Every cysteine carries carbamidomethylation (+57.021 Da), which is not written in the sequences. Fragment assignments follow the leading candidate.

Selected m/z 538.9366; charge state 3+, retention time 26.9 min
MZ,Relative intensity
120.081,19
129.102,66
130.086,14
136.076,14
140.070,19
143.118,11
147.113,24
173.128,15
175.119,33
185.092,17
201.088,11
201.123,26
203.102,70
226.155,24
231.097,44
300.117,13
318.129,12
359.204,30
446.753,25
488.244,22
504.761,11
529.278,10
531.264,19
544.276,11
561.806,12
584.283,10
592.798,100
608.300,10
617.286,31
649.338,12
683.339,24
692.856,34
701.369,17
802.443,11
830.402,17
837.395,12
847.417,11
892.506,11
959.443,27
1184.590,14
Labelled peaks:
175.119  y1
359.204  y3
488.244  y4
617.286  y5
830.402  y7
959.443  y8
544.276  y9 2+
1184.590  y10
592.798  y10 2+
649.338  y11 2+
692.856  y12 2+
231.097  b2
318.129  b3
584.283  y10-NH3 2+
300.117  b3-H2O
203.102  a2
173.128  int. SL-CO
185.092  int. PS
201.123  int. SL
226.155  int. PK
Rank 1: TESLPKENVEEPSR
Reliability: 99%
Runners-up: none close
PTMs: none | Elemental formula: C67H111N19O27 | Mass error: -1.1 ppm | Explained intensity: 62% | Cleavages seen: 10 of 13 | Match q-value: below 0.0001 | Organism: Nasonia vitripennis | Measured neutral mass: 1613.788 Da

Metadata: The sample was sourced from Nasonia vitripennis. Digestion enzyme: trypsin. Instrument for these spectra: Q Exactive HF.